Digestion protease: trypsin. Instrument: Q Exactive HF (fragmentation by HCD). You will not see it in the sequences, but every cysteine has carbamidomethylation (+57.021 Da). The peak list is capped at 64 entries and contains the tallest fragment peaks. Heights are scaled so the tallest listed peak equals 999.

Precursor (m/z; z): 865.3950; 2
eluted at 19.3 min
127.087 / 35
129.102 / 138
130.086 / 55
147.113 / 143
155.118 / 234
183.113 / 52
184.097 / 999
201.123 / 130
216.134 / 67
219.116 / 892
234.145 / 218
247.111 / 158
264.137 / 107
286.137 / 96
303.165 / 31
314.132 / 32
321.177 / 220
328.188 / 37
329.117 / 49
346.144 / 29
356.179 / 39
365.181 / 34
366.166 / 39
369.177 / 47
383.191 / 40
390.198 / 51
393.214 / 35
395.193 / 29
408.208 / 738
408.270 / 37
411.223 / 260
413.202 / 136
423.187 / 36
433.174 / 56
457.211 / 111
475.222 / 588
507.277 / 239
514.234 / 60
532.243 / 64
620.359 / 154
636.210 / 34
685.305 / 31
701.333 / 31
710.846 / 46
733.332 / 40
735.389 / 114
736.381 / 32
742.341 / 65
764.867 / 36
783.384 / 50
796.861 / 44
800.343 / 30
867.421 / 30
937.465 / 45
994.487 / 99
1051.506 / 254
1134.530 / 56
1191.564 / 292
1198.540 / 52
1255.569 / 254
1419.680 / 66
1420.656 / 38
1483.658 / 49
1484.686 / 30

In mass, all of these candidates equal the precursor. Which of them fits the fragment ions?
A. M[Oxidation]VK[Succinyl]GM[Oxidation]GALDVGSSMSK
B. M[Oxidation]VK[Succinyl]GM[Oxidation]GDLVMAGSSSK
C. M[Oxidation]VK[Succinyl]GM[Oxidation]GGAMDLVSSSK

Result: C, M[Oxidation]VK[Succinyl]GM[Oxidation]GGAMDLVSSSK. The counts of b and y ions that match are 13 for A, 13 for B and 16 for C.

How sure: confident
Explained peaks: {"147.113": "y1", "234.145": "y2", "321.177": "y3", "408.208": "y4", "507.277": "y5", "620.359": "y6", "735.389": "y7", "937.465": "y9", "994.487": "y10", "1051.506": "y11", "1198.540": "y12", "1255.569": "y13", "742.341": "y14²⁺", "247.111": "b2", "475.222": "b3", "532.243": "b4", "129.102": "y1-H2O", "130.086": "y1-NH3", "216.134": "y2-H2O", "303.165": "y3-H2O", "390.198": "y4-H2O", "1191.564": "y13-CH4SO", "1419.680": "y14-CH4SO", "733.332": "y14-H2O²⁺", "183.113": "b2-CH4SO", "411.223": "b3-CH4SO", "457.211": "b3-H2O", "514.234": "b4-H2O", "219.116": "a2", "286.137": "internal-K[Succinyl]G", "328.188": "internal-VK[Succinyl]", "433.174": "internal-K[Succinyl]GM[Oxidation]"}